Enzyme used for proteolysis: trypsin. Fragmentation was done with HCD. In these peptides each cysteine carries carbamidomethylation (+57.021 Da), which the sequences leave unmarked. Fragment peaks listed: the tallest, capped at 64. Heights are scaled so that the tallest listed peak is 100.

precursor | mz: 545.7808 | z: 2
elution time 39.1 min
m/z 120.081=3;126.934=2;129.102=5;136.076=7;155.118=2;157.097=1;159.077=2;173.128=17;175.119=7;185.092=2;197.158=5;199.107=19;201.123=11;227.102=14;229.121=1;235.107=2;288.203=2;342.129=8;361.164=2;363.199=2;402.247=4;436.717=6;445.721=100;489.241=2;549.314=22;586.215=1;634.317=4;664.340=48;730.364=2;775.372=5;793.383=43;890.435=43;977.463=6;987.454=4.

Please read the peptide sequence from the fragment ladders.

Taking the precursor at m/z 545.7808 with its charge of 2+, we get a neutral mass of 1089.547 Da.

The y ladder begins at 19.018 (water plus a proton) and is read from the C-terminus:
y1 175.119: +156.101 = R
y2 288.203: +113.084 = L/I
y3 402.247: +114.044 = N
y4 549.314: +147.067 = F
y5 664.340: +115.026 = D
y6 793.383: +129.043 = E
y7 890.435: +97.052 = P
y8 977.463: +87.028 = S
End of the y ladder to MH+: 113.09 = L/I

The matched peptide reads LSPEDFNLR and has a calculated mass of 1089.545 Da. Caveat: nothing in these steps tells L from I.

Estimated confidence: high
Fragment annotation: 175.12 y1+ | 288.20 y2+ | 402.25 y3+ | 549.31 y4+ | 664.34 y5+ | 793.38 y6+ | 890.44 y7+ | 445.72 y7++ | 977.46 y8+ | 489.24 y8++ | 201.12 b2+ | 775.37 y6-H2O+ | 436.72 y7-H2O++ | 173.13 a2+ | 157.10 int(SP-CO) | 185.09 int(SP) | 199.11 int(PE-CO) | 227.10 int(PE) | 342.13 int(PED) | 120.08 F immonium